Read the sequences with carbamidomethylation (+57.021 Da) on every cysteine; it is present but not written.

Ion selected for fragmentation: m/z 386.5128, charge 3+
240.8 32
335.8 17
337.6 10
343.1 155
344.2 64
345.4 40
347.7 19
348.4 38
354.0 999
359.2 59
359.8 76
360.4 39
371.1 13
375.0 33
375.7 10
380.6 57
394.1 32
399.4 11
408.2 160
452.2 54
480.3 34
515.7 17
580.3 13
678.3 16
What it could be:
  GARS[+79.9663]PEHPAR (prob. 0.90)
Mods: phosphorylation on S4
Calculated mass: 1156.5139 Da
Error: +2.3 ppm
Explained intensity: 29%
Bond coverage: 3 of 9
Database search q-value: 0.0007
Protein: Unconventional myosin-XVIIIa (Myo18a, A0A4Y5WWJ7)
Position in protein: 122-131
Protein's organism: Mus musculus
Measured neutral mass: 1156.517 Da
Fragment matches:
* 408.2 = b7^2
* 343.1 = y3
* 359.2 = b7-H3PO4^2
* 380.6 = prec-H2O^3
* 452.2 = b4
* 480.3 = y4
* 240.8 = y4^2
* 678.3 = b6
* 580.3 = b6-H3PO4

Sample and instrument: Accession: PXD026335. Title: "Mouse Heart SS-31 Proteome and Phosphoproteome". In terms of species, the sample is from Mus musculus. Sample details: material: heart; extract: phosphopeptide enrichment (Fe-IMAC); method: LTQ Orbitrap Velos, CID ion trap MS/MS. Peptides were generated by digestion with trypsin. Peptide fragmentation: CID. Fragment tolerance: 0.5 m/z.